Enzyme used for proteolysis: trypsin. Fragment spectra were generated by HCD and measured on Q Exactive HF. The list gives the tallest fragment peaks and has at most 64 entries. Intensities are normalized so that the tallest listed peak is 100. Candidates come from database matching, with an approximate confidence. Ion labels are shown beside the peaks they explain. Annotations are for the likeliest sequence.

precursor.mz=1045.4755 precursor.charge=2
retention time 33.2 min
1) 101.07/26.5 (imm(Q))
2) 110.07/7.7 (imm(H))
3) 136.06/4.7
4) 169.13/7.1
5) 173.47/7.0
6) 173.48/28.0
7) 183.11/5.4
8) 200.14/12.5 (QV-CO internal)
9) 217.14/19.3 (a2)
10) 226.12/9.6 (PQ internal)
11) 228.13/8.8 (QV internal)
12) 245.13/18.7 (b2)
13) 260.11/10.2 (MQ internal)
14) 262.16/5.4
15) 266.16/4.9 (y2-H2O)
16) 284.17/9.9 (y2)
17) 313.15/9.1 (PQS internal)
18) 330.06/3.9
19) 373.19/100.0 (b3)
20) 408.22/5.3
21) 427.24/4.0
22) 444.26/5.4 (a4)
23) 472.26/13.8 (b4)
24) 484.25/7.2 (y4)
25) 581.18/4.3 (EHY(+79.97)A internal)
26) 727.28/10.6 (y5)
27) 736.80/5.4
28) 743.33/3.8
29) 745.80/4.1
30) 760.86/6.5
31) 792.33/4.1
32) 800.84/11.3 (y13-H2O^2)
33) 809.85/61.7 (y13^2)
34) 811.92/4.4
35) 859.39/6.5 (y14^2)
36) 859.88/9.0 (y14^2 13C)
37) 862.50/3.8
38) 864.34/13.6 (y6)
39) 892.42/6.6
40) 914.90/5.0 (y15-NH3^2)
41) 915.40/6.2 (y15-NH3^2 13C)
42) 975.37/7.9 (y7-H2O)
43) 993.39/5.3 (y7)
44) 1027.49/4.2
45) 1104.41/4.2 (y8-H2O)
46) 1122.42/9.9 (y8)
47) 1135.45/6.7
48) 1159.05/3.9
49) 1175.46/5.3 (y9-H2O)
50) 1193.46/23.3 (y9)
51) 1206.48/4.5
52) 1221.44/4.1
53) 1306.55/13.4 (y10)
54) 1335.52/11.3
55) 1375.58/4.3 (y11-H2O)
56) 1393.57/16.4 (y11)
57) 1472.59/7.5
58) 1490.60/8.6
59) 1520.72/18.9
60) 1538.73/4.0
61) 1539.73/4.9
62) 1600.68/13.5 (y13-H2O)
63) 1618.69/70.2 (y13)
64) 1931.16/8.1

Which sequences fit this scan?
LMQVPQSLAEEHY(+79.97)AEHK - 0.99

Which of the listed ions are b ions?
b2, b3 and b4.

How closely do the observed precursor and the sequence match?
A theoretical m/z of 1045.4743 puts the error at +1.2 ppm.